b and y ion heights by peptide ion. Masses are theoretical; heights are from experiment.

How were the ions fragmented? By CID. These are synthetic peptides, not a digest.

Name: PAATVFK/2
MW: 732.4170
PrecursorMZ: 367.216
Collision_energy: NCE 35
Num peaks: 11
147.113 13 y1
169.097 31 b2
240.134 13 b3
294.181 14 y2
341.182 4 b4
393.250 5 y3
440.250 9 b5
494.297 13 y4
565.334 100 y5
587.319 11 b6
636.372 56 y6

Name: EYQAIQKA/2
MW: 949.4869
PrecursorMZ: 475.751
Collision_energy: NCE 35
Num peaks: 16
218.150 30 y2
265.668 4 y5++
293.113 5 b2
329.698 20 y6++
346.208 76 y3
411.229 5 y7++
421.172 18 b3
431.227 100 b7++
459.293 44 y4
492.209 3 b4
530.330 32 y5
605.293 6 b5
658.388 13 y6
733.352 11 b6
821.452 2 y7
861.446 1 b7

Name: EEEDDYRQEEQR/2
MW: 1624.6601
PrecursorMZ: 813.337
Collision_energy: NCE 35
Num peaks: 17
303.178 21 y2
432.220 8 y3
504.746 100 y7++
561.263 3 y4
562.260 27 y8++
618.189 1 b5
619.773 8 y9++
684.295 17 y10++
689.321 9 y5
748.816 17 y11++
781.252 6 b6
937.353 3 b7
1008.486 2 y7
1065.412 2 b8
1194.455 7 b9
1323.497 14 b10
1451.556 3 b11

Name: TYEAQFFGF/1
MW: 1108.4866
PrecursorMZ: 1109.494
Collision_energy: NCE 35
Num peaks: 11
370.176 1 y3
394.161 8 b3
465.198 7 b4
517.245 5 y4
593.257 15 b5
645.303 11 y5
716.340 12 y6
740.325 53 b6
845.383 10 y7
887.393 100 b7
944.415 43 b8

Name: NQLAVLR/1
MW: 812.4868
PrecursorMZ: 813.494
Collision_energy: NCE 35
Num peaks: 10
243.109 25 b2
288.203 4 y2
356.193 95 b3
387.271 10 y3
427.230 100 b4
458.309 12 y4
526.298 71 b5
571.393 26 y5
639.382 21 b6
699.451 20 y6

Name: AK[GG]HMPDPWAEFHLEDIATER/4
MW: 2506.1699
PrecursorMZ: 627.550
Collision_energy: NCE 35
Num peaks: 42
314.182 1 b2
340.171 2 b5++
359.836 1 b8+++
397.684 25 b6++
405.209 3 y3
446.211 3 b7++
451.241 2 b3
476.246 5 y4
477.569 2 y12+++
521.238 3 b12+++
539.250 9 b8++
539.595 6 y13+++
542.275 2 y9++
558.933 2 b13+++
571.946 100 y14+++
574.769 7 b9++
582.282 8 b4
589.330 5 y5
601.947 4 b14+++
610.288 4 y15+++
615.809 10 y10++
639.290 3 b10++
640.290 3 b15+++
642.639 2 y16+++
677.984 1 b16+++
679.334 6 b5
680.331 8 y11++
686.319 2 y17+++
704.357 3 y6
715.849 17 y12++
732.006 3 y18+++
781.354 3 b12++
794.361 21 b6
808.889 11 y13++
833.400 4 y7
857.415 24 y14++
891.414 2 b7
914.929 2 y15++
946.484 3 y8
959.931 4 b15++
963.455 3 y16++
1016.473 1 b16++

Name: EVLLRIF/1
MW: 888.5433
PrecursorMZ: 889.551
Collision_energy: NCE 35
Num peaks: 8
342.202 8 b3
435.271 3 y3
455.286 5 b4
548.355 4 y4
611.388 100 b5
661.440 7 y5
724.472 46 b6
760.508 65 y6

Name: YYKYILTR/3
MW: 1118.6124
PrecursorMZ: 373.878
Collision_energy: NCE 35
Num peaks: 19
175.119 20 y1
195.129 11 y3++
228.118 2 b3++
251.671 4 y4++
276.167 48 y2
309.650 5 b4++
327.134 7 b2
333.203 4 y5++
366.192 17 b5++
389.251 100 y3
397.250 38 y6++
422.734 16 b6++
455.229 4 b3
473.258 7 b7++
478.782 60 y7++
502.335 7 y4
618.292 10 b4
665.398 6 y5
731.376 11 b5

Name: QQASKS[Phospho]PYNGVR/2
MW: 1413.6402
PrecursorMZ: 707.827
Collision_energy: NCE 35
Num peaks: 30
257.124 15 b2
274.187 6 y2
328.162 8 b3
331.209 67 y3
353.188 2 y6++
355.647 9 b6++
404.173 1 b7++
415.194 15 b4
436.687 2 y7++
445.252 36 y4
485.705 36 b8++
500.734 29 y8++
543.289 26 b5
544.250 97 y9++
571.237 9 b10++
579.769 49 y10++
608.315 33 y5
620.772 19 b11++
643.798 100 y11++
705.368 4 y6
807.340 4 b7
872.366 94 y7
970.403 13 b8
1000.461 23 y8
1084.446 4 b9
1087.493 22 y9
1141.467 6 b10
1158.530 28 y10
1240.536 12 b11
1286.589 3 y11